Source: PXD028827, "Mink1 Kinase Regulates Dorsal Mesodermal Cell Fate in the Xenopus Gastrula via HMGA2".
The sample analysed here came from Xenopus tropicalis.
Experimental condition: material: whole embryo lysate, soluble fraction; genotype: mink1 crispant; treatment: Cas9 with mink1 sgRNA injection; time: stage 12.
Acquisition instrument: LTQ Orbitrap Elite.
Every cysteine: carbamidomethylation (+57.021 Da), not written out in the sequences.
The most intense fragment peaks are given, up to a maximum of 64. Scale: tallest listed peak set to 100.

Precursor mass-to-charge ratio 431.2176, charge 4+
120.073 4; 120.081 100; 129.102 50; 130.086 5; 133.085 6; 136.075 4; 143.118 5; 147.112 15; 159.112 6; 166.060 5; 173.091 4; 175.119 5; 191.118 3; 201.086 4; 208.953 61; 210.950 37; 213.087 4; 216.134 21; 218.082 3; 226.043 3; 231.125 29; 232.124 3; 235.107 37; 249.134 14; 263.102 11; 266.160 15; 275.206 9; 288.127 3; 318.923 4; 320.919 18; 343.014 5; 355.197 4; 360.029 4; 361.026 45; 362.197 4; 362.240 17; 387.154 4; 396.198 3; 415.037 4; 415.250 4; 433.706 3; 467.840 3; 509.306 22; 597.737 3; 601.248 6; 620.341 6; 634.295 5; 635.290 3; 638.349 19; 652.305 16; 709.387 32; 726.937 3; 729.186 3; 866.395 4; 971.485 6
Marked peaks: {"147.112": "y_1", "275.206": "y_2", "362.240": "y_3", "509.306": "y_4", "638.349": "y_5", "709.387": "y_6", "355.197": "y_6 2+", "971.485": "y_8", "266.160": "b_2", "652.305": "b_6", "866.395": "b_8", "433.706": "b_8 2+", "129.102": "y_1-H2O", "130.086": "y_1-NH3", "620.341": "y_5-H2O", "249.134": "b_2-NH3", "634.295": "b_6-H2O", "173.091": "internal-AE-CO", "201.086": "internal-AE", "213.087": "internal-PD", "216.134": "internal-SK", "235.107": "internal-FS", "263.102": "internal-N(+0.98)F", "387.154": "internal-PDSS", "601.248": "internal-PDSSVN(+0.98)", "120.081": "imm(F)", "635.290": "b_6-H2O isotope"}
Interpretation: KHPDSSVN(+0.98)FAEFSKK 0.99
Formula: C77H116N20O25; Precursor error: -0.4 ppm; Cleavages seen: 10 of 14; Stretches of unproven order: K1-H2, P3-S6